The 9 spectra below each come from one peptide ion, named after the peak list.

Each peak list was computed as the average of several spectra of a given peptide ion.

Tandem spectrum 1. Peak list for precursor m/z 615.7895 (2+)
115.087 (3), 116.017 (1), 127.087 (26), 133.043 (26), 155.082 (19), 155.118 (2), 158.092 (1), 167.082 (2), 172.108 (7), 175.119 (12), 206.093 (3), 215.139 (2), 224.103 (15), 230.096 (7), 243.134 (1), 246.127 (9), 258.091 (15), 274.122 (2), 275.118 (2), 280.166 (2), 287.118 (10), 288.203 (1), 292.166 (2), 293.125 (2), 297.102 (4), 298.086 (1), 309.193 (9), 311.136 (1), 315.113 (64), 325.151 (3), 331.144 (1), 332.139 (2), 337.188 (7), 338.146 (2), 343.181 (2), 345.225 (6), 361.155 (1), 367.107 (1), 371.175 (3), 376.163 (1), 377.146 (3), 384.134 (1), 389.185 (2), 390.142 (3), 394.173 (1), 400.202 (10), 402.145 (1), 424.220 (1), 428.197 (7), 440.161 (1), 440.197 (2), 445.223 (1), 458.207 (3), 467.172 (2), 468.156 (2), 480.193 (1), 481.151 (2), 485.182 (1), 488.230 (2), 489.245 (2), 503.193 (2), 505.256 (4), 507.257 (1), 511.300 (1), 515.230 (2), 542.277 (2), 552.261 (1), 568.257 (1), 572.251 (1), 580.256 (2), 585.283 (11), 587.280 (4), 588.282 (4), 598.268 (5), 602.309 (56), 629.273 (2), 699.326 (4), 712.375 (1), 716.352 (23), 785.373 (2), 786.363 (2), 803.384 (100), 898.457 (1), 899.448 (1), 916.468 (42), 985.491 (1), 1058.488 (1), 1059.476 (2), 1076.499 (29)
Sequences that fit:
1. GPC(cam)ISNPC(cam)GLR (confidence 99%)
Mods: carbamidomethylation on C3 and carbamidomethylation on C8 | Molecular formula: C49H83N17O16S2 | Explained intensity: 81% | Species: Homo sapiens
Marked peaks: 803.384 = y7 | 315.113 = b3 | 602.309 = y5 | 916.468 = y8 | 1076.499 = y9 | 133.043 = imm C(cam) | 127.087 = a2 | 716.352 = y6 | 155.082 = b2 | 258.091 = int. PC(cam) | 175.119 = y1 | 585.283 = y5-NH3 | 287.118 = a3 | 400.202 = a4 | 246.127 = int. C(cam)I-CO | 428.197 = b4 | 230.096 = int. PC(cam)-CO | 345.225 = y3 | 297.102 = b3-H2O | 699.326 = y6-NH3 | 587.280 = y10(2+) | 505.256 = y4 | 371.175 = int. PC(cam)I | 458.207 = int. PC(cam)IS | 786.363 = y7-NH3 | 785.373 = y7-H2O | 515.230 = b5 | 274.122 = int. C(cam)I | 1059.476 = y9-NH3 | 488.230 = y4-NH3 | 629.273 = b6 | 158.092 = y1-NH3 | 361.155 = int. C(cam)IS | 288.203 = y2 | 898.457 = y8-H2O | 899.448 = y8-NH3 | 331.144 = int. C(cam)GL | 572.251 = int. PC(cam)ISN | 1058.488 = y9-H2O

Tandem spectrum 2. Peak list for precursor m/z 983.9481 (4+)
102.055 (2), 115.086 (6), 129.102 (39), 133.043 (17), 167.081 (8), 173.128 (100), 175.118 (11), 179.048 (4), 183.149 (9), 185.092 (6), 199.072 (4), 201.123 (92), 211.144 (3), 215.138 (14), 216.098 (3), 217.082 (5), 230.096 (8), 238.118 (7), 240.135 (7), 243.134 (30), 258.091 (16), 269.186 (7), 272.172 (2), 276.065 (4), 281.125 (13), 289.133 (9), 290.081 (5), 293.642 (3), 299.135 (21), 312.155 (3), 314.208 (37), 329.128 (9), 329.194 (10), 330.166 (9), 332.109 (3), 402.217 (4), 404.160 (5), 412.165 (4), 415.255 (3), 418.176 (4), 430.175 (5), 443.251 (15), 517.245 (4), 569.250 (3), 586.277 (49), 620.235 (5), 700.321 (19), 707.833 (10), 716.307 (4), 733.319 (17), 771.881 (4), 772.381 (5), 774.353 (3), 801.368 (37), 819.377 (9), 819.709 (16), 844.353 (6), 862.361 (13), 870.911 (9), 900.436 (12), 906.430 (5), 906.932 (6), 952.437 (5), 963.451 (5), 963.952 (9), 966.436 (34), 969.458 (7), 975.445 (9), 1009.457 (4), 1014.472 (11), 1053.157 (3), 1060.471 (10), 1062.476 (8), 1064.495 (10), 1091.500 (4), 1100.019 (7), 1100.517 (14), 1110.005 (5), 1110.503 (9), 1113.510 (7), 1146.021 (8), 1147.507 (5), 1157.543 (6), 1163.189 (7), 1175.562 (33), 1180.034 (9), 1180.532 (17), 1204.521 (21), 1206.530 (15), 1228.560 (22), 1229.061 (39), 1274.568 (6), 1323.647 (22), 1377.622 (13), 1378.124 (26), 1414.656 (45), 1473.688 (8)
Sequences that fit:
1. LLESEDC(cam)KLPSNPC(cam)ATTNAC(cam)EKPIGSC(cam)VTNPC(cam)GPR (confidence 85%)
Mods: carbamidomethylation on C7, carbamidomethylation on C14, carbamidomethylation on C20, carbamidomethylation on C27 and carbamidomethylation on C32 | Molecular formula: C159H262N48O58S5 | Explained intensity: 31% | Species: Homo sapiens
Marked peaks: 586.277 = y5 | 1414.656 = y13 | 801.368 = y7 | 299.135 = int. PSN | 1204.521 = y11 | 700.321 = y6 | 133.043 = imm C(cam) | 443.251 = b4 | 281.125 = int. PSN-H2O | 900.436 = y8 | 175.118 = y1 | 329.194 = y3 | 1060.471 = y9 | 707.833 = y13(2+) | 330.166 = int. LES | 1110.503 = y20(2+) iso1 | 329.128 = int. PC(cam)A | 975.445 = b8 | 772.381 = y14(2+) iso1 | 404.160 = int. DC(cam)K | 1110.005 = y20(2+) | 430.175 = int. PC(cam)AT | 1147.507 = y10 | 771.881 = y14(2+) | 517.245 = int. DC(cam)KL | 402.217 = int. C(cam)KL | 412.165 = int. PC(cam)GP | 418.176 = int. C(cam)EK | 569.250 = y5-NH3 | 293.642 = y5(2+) | 415.255 = a4 | 332.109 = int. SED | 312.155 = int. LES-H2O | 272.172 = y2 | 102.055 = imm E

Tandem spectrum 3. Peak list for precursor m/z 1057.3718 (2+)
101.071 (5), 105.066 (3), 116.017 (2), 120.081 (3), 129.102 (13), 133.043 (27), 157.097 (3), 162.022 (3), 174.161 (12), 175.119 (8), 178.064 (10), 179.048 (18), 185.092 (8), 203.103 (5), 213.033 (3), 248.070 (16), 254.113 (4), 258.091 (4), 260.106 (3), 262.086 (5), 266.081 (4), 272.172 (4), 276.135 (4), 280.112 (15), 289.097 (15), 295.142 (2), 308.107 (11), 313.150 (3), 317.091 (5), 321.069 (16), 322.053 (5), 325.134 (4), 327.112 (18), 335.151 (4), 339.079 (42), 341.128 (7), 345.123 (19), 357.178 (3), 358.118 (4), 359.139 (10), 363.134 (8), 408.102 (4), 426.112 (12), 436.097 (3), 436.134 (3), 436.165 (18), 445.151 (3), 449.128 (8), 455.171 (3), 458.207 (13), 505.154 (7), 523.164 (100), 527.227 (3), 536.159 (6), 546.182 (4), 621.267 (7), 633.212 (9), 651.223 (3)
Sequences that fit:
1. C(cam)FQPTC(cam)VYSC(cam)C(cam)QPSC(cam)C(cam) (confidence 90%)
Mods: carbamidomethylation on C1, carbamidomethylation on C6, carbamidomethylation on C10, carbamidomethylation on C11, carbamidomethylation on C15 and carbamidomethylation on C16 | Molecular formula: C83H124N24O29S6 | Explained intensity: 78% | Species: Homo sapiens
Marked peaks: 523.164 = y4 | 339.079 = y2 | 133.043 = a1 | 345.123 = int. PSC(cam) | 179.048 = y1 | 327.112 = int. PSC(cam)-H2O | 436.165 = b3 | 248.070 = int. SC(cam) | 321.069 = y2-H2O | 280.112 = a2 | 289.097 = int. C(cam)Q | 458.207 = int. PTC(cam)V | 426.112 = y3 | 308.107 = b2 | 359.139 = int. PTC(cam) | 633.212 = y5-H2O | 449.128 = int. C(cam)C(cam)Q | 185.092 = int. PS | 505.154 = y4-H2O | 341.128 = int. PTC(cam)-H2O | 621.267 = int. PTC(cam)VY | 536.159 = int. SC(cam)C(cam)Q | 262.086 = int. TC(cam) | 101.071 = imm Q | 546.182 = int. C(cam)C(cam)QP | 408.102 = y3-H2O | 276.135 = int. FQ | 260.106 = int. C(cam)V | 157.097 = int. PS-CO | 651.223 = y5 | 120.081 = imm F | 313.150 = int. QPS | 295.142 = int. QPS-H2O

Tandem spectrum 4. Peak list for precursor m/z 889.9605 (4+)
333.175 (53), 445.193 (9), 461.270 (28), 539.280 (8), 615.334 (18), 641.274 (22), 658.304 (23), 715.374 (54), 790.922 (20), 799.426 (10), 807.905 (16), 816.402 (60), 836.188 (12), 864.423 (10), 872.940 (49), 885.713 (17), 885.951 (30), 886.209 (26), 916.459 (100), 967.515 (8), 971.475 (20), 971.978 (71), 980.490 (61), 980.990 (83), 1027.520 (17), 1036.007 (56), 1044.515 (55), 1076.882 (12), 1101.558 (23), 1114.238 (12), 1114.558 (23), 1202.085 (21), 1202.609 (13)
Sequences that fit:
1. SEIDNVKKQISNLQQSISDAEQRGENALKDAK (confidence 90%)
Mods: none | Molecular formula: C147H250N46O56 | Explained intensity: 88% | Species: Homo sapiens
Marked peaks: 916.459 = y17(2+) | 980.990 = y18(2+) iso1 | 971.978 = y18-NH3(2+) | 980.490 = y18(2+) | 816.402 = y15(2+) | 1036.007 = y19-NH3(2+) | 1044.515 = y19(2+) | 715.374 = y13(2+) | 333.175 = y3 | 872.940 = y16(2+) | 885.951 = parent-NH3(4+) iso1 | 461.270 = y4 | 886.209 = parent-NH3(4+) iso2 | 658.304 = b6 | 1114.558 = y30(3+) iso1 | 641.274 = b6-NH3 | 790.922 = b14-NH3(2+) | 971.475 = b26(3+) | 615.334 = y11(2+) | 885.713 = parent-NH3(4+) | 1114.238 = y30(3+) | 864.423 = y16-NH3(2+) | 799.426 = b14(2+) | 445.193 = b4

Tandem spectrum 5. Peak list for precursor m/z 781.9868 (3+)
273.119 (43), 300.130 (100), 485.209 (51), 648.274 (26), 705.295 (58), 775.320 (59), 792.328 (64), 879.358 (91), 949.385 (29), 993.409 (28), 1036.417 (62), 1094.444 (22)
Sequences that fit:
1. SGQSSYGQHSSGSSQSSGYGQHGS (confidence 90%)
Mods: none | Molecular formula: C92H134N32O41 | Explained intensity: 96% | Species: Homo sapiens
Marked peaks: 300.130 = y3 | 879.358 = y9 | 792.328 = y8 | 1036.417 = y21(2+) | 775.320 = y16(2+) | 705.295 = y7 | 485.209 = y5 | 273.119 = b3 | 949.385 = y19(2+) | 648.274 = y6 | 1094.444 = y11

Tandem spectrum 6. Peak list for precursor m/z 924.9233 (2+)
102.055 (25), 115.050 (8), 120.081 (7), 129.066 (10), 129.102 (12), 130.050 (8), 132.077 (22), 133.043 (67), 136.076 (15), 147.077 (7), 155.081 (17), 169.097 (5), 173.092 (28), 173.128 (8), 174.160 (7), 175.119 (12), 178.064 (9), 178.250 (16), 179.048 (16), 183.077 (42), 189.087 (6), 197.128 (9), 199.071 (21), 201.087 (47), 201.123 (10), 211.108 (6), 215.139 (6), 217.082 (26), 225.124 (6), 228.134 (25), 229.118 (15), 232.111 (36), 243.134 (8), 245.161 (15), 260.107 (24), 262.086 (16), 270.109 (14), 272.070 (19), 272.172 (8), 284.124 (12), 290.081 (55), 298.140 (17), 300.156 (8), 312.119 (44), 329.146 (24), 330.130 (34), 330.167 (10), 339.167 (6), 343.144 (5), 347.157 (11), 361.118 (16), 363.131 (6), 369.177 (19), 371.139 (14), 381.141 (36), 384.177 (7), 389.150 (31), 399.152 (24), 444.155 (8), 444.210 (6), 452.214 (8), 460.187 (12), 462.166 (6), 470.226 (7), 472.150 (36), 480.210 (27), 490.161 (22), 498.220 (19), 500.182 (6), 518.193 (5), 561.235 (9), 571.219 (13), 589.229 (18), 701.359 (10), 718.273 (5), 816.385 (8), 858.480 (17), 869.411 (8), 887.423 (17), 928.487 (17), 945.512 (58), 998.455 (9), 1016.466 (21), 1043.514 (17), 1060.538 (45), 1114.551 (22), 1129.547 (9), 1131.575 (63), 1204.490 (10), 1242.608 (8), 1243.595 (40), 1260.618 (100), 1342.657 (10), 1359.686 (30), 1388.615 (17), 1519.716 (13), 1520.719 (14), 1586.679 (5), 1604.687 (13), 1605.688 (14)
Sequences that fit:
1. EAEC(cam)VEANSGRLASELN (confidence 90%)
Mods: carbamidomethylation on C4 | Molecular formula: C73H121N23O31S | Explained intensity: 51%
Marked peaks: 1260.618 = y12 | 133.043 = imm C(cam) | 1131.575 = y11 | 201.087 = b2 | 1060.538 = y10 | 312.119 = b3-H2O | 183.077 = b2-H2O | 1243.595 = y12-NH3 | 472.150 = b4-H2O | 330.130 = b3 | 389.150 = int. EC(cam)V | 1359.686 = y13 | 173.092 = a2 | 228.134 = y2-H2O | 102.055 = a1 | 490.161 = b4 | 1114.551 = y11-NH3 | 589.229 = b5 | 1043.514 = y10-NH3 | 928.487 = y9-H2O | 361.118 = int. AEC(cam) | 229.118 = y2-NH3 | 1520.719 = y14 iso1 | 371.139 = int. EC(cam)V-H2O | 571.219 = b5-H2O | 1519.716 = y14 | 460.187 = int. AEC(cam)V | 330.167 = int. SEL | 1342.657 = y13-NH3 | 561.235 = a5 | 1242.608 = y12-H2O | 300.156 = int. VEA | 115.050 = y1-H2O | 444.210 = y4-H2O | 462.166 = a4 | 1586.679 = b15-NH3 | 518.193 = int. EC(cam)VE | 718.273 = b6

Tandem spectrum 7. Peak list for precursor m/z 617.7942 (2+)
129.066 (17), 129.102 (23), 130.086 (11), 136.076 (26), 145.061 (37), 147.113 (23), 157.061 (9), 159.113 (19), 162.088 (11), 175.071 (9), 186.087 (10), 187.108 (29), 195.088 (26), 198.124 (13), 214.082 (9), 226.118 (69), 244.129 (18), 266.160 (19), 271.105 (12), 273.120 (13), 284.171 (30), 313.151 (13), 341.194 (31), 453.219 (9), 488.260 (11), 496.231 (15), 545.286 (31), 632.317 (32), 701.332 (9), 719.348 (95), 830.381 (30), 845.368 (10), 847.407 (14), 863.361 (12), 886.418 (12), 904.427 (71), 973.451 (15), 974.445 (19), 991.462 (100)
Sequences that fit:
1. GSVSGQSSGFGHK (confidence 99%)
Mods: none | Molecular formula: C51H79N17O19 | Explained intensity: 86% | Species: Homo sapiens
Marked peaks: 991.462 = y10 | 719.348 = y7 | 904.427 = y9 | 226.118 = b3-H2O | 145.061 = b2 | 632.317 = y6 | 545.286 = y5 | 341.194 = y3 | 284.171 = y2 | 830.381 = y8-NH3 | 187.108 = int. SV | 195.088 = int. GH | 129.102 = y1-H2O | 147.113 = y1 | 266.160 = y2-H2O | 159.113 = int. SV-CO | 244.129 = b3 | 973.451 = y10-H2O | 496.231 = y10(2+) | 847.407 = y8 | 313.151 = b4-H2O | 273.120 = int. SGQ | 886.418 = y9-H2O | 130.086 = y1-NH3 | 488.260 = y4 | 186.087 = int. GQ | 701.332 = y7-H2O | 175.071 = int. SS | 157.061 = int. SS-H2O

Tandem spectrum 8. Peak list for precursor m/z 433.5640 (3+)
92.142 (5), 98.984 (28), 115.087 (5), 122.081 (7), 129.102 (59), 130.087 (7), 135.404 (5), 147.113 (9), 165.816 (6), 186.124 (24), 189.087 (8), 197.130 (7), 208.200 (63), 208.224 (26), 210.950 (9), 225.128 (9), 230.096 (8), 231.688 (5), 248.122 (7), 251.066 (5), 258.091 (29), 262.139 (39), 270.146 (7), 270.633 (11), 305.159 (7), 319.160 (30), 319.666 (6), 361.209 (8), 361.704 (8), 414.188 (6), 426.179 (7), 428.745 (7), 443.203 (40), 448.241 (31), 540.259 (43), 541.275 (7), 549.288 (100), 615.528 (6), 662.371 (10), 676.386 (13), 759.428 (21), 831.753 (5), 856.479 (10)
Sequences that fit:
1. GKPC(cam)PPITSVDK (confidence 99%)
Mods: carbamidomethylation on C4 | Molecular formula: C56H95N15O18S | Explained intensity: 67% | Species: Homo sapiens
Marked peaks: 549.288 = y5 | 129.102 = y1-H2O | 540.259 = b5 | 443.203 = b4 | 262.139 = y2 | 448.241 = y4 | 319.160 = b6(2+) | 258.091 = int. PC(cam) | 186.124 = b2 | 759.428 = y7 | 270.633 = b5(2+) | 856.479 = y8 | 662.371 = y6 | 147.113 = y1 | 189.087 = int. TS | 361.209 = y3 | 230.096 = int. PC(cam)-CO | 428.745 = y8(2+) | 130.087 = y1-NH3 | 426.179 = b4-NH3 | 319.666 = b6(2+) iso1

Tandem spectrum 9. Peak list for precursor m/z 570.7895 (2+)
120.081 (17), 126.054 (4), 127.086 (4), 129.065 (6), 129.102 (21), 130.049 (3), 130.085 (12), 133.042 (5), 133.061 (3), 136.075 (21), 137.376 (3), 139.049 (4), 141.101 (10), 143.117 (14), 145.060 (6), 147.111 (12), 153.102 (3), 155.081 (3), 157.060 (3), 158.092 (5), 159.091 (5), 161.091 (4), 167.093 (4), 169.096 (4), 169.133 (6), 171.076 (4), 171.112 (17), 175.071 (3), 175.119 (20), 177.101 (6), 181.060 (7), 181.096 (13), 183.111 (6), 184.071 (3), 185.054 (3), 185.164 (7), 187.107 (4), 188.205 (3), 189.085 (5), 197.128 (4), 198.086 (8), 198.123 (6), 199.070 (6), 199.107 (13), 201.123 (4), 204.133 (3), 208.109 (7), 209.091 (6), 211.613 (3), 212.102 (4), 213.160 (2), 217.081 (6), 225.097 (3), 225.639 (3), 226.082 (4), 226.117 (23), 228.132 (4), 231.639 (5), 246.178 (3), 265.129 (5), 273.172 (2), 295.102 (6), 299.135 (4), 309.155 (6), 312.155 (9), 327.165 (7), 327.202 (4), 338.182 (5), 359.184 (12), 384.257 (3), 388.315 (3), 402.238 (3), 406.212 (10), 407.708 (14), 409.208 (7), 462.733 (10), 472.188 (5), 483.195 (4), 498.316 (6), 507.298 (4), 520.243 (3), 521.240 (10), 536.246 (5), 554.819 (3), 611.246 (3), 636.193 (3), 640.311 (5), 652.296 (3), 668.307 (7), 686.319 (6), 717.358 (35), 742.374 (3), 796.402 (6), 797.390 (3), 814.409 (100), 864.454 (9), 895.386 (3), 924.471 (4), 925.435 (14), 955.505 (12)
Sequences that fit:
1. TPQPPVDC(cam)VK (confidence 99%)
Mods: carbamidomethylation on C8 | Molecular formula: C49H81N13O16S | Explained intensity: 47% | Species: Homo sapiens
Marked peaks: 814.409 = y7 | 717.358 = y6 | 129.102 = y1-H2O | 171.112 = a2 | 925.435 = y8-NH3 | 407.708 = y7(2+) | 181.096 = b2-H2O | 199.107 = b2 | 147.111 = y1 | 130.085 = y1-NH3 | 359.184 = y6(2+) | 406.212 = y3 | 462.733 = y8-H2O(2+) | 521.240 = y4 | 312.155 = int. PVD | 327.165 = b3 | 409.208 = int. PPVD | 668.307 = int. PPVDC(cam)V | 309.155 = b3-H2O | 796.402 = y7-H2O | 133.042 = imm C(cam) | 472.188 = int. PVDC(cam) | 924.471 = y8-H2O | 797.390 = y7-NH3 | 895.386 = b8 | 246.178 = y2

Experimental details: This one is from Homo sapiens. The technique used to fragment the peptides was HCD.